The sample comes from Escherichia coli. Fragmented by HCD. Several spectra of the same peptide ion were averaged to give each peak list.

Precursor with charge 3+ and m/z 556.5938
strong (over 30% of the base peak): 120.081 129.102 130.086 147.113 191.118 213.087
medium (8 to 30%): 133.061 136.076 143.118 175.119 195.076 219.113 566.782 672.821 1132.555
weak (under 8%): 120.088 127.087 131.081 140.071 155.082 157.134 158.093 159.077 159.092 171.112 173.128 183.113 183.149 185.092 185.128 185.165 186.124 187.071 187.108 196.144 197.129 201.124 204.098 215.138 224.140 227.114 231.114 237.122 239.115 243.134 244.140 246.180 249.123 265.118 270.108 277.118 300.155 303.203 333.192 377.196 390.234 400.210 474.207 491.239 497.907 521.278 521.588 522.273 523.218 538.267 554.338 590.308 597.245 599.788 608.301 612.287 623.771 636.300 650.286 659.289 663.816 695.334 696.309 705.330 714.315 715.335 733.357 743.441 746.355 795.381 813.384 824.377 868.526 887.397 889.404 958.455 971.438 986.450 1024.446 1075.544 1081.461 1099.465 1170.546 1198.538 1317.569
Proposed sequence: AFEM(+57.02)GWRPDMSGVK (0.75) or (+57.02)-AFEMGWRPDMSGVK (0.10) or AFE(+57.02)MGWRPDMSGVK (0.10)
Species: Escherichia coli
Peaks accounted for (best match): 147.11: y1+, 246.18: y2+, 303.20: y3+, 390.23: y4+, 521.28: y5+, 636.30: y6+, 733.36: y7+, 1075.54: y9+, 538.27: y9++, 1132.56: y10+, 566.78: y10++, 219.11: b2+, 129.10: y1-H2O+, 130.09: y1-NH3+, 187.11: y4-NH3++, 715.34: y7-H2O+, 191.12: a2+, 185.09: int PD-CO, 213.09: int PD, 249.12: int FE-CO, 277.12: int FE, 400.21: int GWR, 120.08: F immonium, 159.09: W immonium, 522.27: y5+ M+1